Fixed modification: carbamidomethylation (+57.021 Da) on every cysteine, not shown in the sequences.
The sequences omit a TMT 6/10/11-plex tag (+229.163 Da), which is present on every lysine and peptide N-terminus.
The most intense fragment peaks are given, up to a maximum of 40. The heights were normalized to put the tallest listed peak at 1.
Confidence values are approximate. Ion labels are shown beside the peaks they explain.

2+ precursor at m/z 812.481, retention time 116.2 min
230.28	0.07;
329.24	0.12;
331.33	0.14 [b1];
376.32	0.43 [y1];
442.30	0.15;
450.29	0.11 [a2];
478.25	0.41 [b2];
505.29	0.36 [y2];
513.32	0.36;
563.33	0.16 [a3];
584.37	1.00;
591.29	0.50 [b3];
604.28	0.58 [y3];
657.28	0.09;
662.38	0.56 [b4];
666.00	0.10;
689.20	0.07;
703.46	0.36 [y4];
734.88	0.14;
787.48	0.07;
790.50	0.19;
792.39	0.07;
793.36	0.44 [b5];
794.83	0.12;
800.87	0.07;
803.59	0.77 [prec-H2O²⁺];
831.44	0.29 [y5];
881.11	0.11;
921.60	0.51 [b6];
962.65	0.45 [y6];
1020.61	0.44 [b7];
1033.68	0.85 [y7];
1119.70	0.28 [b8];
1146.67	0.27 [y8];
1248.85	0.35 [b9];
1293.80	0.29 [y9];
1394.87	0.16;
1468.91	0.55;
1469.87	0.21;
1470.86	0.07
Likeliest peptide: TFIAMQVVEK - very strong, 99%
Modifications: only the fixed ones; Protein: Dead deah box helicase (PAPYR_3135, A0ABQ8UQE9); Protein's organism: Paratrimastix pyriformis; Observed mass: 1622.947 Da

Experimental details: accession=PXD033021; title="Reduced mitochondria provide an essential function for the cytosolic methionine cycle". The sample analysed here came from Paratrimastix pyriformis. Digest: trypsin. Instrument: Orbitrap Fusion (fragmentation by CID). The fragment scans are low resolution (about ±0.5 m/z).